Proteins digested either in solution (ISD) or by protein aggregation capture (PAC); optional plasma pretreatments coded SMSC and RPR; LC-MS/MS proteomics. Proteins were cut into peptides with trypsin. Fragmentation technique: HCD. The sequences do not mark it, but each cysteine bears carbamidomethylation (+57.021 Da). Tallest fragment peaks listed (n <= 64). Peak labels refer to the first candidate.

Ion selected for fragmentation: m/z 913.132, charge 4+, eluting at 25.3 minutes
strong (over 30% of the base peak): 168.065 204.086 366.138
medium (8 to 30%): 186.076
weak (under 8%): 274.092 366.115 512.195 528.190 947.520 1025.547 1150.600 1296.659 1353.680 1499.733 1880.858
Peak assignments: no assignments
Peptide: unidentified